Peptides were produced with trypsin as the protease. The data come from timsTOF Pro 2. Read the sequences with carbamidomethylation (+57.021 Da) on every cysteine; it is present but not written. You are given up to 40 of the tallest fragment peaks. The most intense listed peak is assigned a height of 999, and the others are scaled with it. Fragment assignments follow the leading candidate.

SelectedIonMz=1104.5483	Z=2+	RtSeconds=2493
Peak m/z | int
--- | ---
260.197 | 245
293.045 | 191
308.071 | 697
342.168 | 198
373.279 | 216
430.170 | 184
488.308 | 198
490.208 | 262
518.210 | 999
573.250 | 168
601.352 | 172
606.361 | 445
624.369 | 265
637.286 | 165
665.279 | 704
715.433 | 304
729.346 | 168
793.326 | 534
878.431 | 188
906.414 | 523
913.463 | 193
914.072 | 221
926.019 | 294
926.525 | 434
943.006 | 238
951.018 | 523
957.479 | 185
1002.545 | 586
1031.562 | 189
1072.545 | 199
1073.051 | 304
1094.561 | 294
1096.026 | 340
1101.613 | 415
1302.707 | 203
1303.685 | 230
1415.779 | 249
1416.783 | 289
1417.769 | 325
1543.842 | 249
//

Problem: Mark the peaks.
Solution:
260.197 → y2 +LK
373.279 → y3 +L
488.308 → y4 +D
715.433 → y6 +NL
1002.545 → y9 +TGE
1101.613 → y10 +V
1302.707 → y12 +SN
1415.779 → y13 +I
1543.842 → y14 +Q
951.018 → y17(2+) +PIF
308.071 → b2 +M[+15.9949]C
518.210 → b4 +PI
665.279 → b5 +F
793.326 → b6 +Q
906.414 → b7 +I
637.286 → a5
878.431 → a7
1096.026 → prec-NH3(2+)
1416.783 → y13 M+1

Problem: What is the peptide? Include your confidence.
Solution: M[+15.9949]CPIFQISNVTGENLDLLK, probability 99%

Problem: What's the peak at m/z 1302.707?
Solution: Identity of m/z 1302.707: y12 - the last 12 residues (SNVTGENLDLLK), charge 1+.

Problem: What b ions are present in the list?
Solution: b2, b4, b5, b6 and b7.

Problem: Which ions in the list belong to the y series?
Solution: y2, y3, y4, y6, y9, y10, y12, y13, y14 and y17.